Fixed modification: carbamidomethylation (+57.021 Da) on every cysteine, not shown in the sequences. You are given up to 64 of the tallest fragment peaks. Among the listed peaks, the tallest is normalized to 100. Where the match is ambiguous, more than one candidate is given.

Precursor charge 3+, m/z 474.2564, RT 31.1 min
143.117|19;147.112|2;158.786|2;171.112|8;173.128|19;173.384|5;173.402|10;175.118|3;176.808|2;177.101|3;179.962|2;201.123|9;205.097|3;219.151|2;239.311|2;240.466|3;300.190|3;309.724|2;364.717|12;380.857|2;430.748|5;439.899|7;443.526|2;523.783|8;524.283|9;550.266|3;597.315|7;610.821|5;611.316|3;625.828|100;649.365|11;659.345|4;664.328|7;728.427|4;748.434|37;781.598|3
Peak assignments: a2 143.12; b2 171.11; int(LS-CO) 173.13; y1 175.12; int(GF-CO) 177.10; int(LS) 201.12; int(GF) 205.10; y7²⁺ 430.75; y9²⁺ 523.78; y9²⁺ isotope 524.28; y10²⁺ 597.32; y11²⁺ 625.83
Best match: AVGFADELSSLRR
Estimated probability: 90%
Alternatives: n/a
Elemental formula: C61H101N19O20
Mass error: +0.2 ppm
Matched intensity: 59%
Bond coverage: 5 of 12
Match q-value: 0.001
Organism: Ferrimicrobium acidiphilum
Residues whose order the peaks leave open: A1-V2, A5-D6, E7-R12

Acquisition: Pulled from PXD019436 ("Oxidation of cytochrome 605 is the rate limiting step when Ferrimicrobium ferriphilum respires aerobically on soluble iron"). Species: Ferrimicrobium acidiphilum DSM 19497. Sample details: run type: fraction series; strain: DSM 19497; material: cells; fraction: basic reverse phase fraction 10. Proteins were cut into peptides with trypsin. Acquired on Orbitrap Fusion with HCD.